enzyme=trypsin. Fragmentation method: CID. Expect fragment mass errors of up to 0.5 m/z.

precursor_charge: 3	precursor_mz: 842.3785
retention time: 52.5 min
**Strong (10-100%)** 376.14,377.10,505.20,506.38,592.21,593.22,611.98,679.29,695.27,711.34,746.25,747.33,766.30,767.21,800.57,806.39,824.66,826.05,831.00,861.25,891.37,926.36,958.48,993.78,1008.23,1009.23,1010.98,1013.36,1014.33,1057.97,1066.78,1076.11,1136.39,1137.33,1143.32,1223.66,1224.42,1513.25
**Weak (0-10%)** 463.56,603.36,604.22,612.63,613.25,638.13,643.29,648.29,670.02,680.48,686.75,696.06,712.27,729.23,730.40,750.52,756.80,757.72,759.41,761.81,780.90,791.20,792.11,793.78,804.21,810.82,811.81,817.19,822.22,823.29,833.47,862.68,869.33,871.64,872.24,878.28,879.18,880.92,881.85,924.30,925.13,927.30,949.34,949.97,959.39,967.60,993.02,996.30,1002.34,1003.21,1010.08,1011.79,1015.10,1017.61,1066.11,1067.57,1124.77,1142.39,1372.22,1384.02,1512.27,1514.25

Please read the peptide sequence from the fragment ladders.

Precursor (3+) at m/z 842.3785: neutral mass 2524.114 Da.

y ions read from the C-terminal end; the starting point is water plus a proton (19.018):
y1 376.14: +357.12 = K(+229.16)
y2 505.20: +129.06 = E
y3 592.21: +87.01 = S
y4 679.29: +87.08 = S
y5 766.30: +87.01 = S
y6 926.36: +160.06 = C(+57.02)
y7 1013.36: +87.00 = S
y8 1142.39: +129.03 = E
Step from the final y ion to the whole peptide (MH+): 1382.73 = a stretch that the mass alone does not identify

b series read N-terminus first; origin at a proton (1.007):
b? 746.25: +745.24 = a stretch that the mass alone does not identify
b? 861.25: +115.00 = D
b? 1008.23: +146.98 = F
b? 1136.39: +128.16 = Q

Across the two ladders, b 1136.39 to the complement of y 1142.39: 247.35 = a mass that would fit C(+57.02) + S

Partial sequence: [gap 745.24]DFQ[gap 247.35]ESC(cam)SSSEK(tmt).

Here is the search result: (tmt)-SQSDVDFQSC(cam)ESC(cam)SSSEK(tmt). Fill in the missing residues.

745.24 = (tmt)-SQSDV (calculated 745.381)
247.35 = SC(cam) (calculated 247.063)
The whole peptide comes to 2524.110 Da, against 2524.114 measured.

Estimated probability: 0.99
Peak identities:
y1 376.14
y1 iso1 377.10
y6^2 463.56
y2 505.20
y2 iso1 506.38
y3 592.21
y4 679.29
y4 iso1 680.48
y10^2 695.27
b5-NH3 729.23
b5 746.25
b11^2 756.80
y11^2 759.41
y5 766.30
b12-H2O^2 791.20
b12^2 800.57
b6 861.25
y6 926.36
y6 iso1 927.30
b15-H2O^2 958.48
y7-NH3 996.30
b7 1008.23
b16^2 1010.98
y7 1013.36
b8 1136.39
y8 1142.39